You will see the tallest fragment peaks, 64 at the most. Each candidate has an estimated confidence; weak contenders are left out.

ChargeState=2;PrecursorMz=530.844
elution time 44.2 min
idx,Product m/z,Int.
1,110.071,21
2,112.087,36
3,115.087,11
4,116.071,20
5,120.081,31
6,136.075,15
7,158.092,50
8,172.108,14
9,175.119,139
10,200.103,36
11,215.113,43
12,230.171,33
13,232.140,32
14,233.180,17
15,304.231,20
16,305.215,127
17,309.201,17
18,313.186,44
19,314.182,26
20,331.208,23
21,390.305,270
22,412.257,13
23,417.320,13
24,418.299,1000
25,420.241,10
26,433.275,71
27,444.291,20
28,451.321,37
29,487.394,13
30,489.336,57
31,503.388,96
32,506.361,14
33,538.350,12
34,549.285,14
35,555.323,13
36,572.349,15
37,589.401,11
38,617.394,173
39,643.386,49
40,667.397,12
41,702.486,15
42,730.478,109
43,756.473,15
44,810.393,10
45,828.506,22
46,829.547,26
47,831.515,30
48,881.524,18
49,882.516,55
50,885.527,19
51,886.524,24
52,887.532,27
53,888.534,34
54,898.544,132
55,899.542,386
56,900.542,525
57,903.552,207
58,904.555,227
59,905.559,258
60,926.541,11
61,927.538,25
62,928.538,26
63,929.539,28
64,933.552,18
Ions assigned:
112.087 → imm R-NH3
158.092 → y1-NH3
172.108 → int. AQ-CO
175.119 → y1
200.103 → int. AQ
215.113 → y2-NH3
232.140 → y2
305.215 → whole tag
313.186 → int. AQL
314.182 → y3-NH3
331.208 → y3
390.305 → a1
412.257 → int. AQLV
418.299 → b1
444.291 → y4
489.336 → b2
555.323 → y5-NH3
572.349 → y5
589.401 → a3
617.394 → b3
643.386 → y6
702.486 → a4
730.478 → b4
829.547 → b5
Proposed peptide: (tmtpro)-LAQLVGR 0.99
Modified residues: a TMTpro tag on the N-terminus
Matched intensity: 48%
Cleavages seen: 6 of 6
Neutral mass: 1059.673 Da
Order not shown by the fragments: none

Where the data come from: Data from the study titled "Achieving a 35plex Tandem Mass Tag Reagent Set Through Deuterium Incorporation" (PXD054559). Organism: Homo sapiens. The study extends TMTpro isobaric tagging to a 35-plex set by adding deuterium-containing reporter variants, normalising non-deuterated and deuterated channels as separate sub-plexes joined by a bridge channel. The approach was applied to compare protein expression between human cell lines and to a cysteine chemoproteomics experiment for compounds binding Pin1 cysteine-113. Sample conditions: material: cells. The proteins underwent trypsin digestion. MS2 fragmentation method: HCD.